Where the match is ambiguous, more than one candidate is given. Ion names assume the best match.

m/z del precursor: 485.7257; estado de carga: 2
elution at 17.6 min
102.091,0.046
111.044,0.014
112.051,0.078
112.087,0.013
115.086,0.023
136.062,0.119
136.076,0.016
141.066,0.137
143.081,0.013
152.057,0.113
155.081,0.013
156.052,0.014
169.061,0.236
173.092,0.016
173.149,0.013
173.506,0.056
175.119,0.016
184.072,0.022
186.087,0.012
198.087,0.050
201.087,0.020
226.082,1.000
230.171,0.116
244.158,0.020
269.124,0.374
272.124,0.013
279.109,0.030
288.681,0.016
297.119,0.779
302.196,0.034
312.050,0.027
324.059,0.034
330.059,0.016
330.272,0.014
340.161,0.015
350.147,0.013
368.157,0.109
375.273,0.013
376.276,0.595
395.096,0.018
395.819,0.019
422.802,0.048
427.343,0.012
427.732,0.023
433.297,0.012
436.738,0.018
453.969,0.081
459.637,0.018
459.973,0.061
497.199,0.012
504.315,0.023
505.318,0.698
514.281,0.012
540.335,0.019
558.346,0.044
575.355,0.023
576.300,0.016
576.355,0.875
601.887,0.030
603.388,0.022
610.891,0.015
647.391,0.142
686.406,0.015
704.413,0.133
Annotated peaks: [(376.276, "y1 +K(tmt)"), (505.318, "y2 +E"), (576.355, "y3 +A"), (647.391, "y4 +A"), (704.413, "y5 +G"), (324.059, "b3 +(ac)-S(ph)GG"), (395.096, "b4 +A"), (558.346, "y3-H2O"), (686.406, "y5-H2O"), (169.061, "b2-H3PO4"), (226.082, "b3-H3PO4"), (297.119, "b4-H3PO4"), (368.157, "b5-H3PO4"), (497.199, "b6-H3PO4"), (436.738, "p-H3PO4^2"), (115.086, "internal AA-CO"), (143.081, "internal AA"), (173.092, "internal AE-CO"), (186.087, "internal GGA"), (201.087, "internal AE"), (272.124, "internal AAE"), (230.171, "intact tag")]
Top hit: (ac)-S(ph)GGAAEK(tmt)
Reliability: very high, 98%
Modified residues: acetylation on the N-terminus, phosphorylation on S1 and a TMT 6/10/11-plex tag on K7
Formula: C34[13C]4H65N9[15N]O17P
Mass error: -0.3 ppm
Protein: Serine/threonine-protein kinase WNK1 (WNK1, Q9H4A3)
Location: 2-8
Residues whose order the peaks leave open: S1-G2

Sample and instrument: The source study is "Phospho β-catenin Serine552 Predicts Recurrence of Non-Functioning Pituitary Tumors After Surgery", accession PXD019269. Sample source (organism): Homo sapiens. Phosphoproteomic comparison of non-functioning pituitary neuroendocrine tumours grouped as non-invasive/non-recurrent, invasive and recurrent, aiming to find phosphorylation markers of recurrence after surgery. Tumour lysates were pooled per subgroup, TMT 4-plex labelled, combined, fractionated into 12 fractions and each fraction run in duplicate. Experimental condition: material: pituitary tumour tissue; clinical group: non-functioning pituitary tumour; extract: TiO2 phosphopeptide enrichment; tmt channels: non-invasive/non-recurrent (126), invasive (127, 129), recurrent (130); fraction: bRPLC fraction 9. Peptides were generated by digestion with trypsin. Which instrument and fragmentation? LTQ Orbitrap and HCD.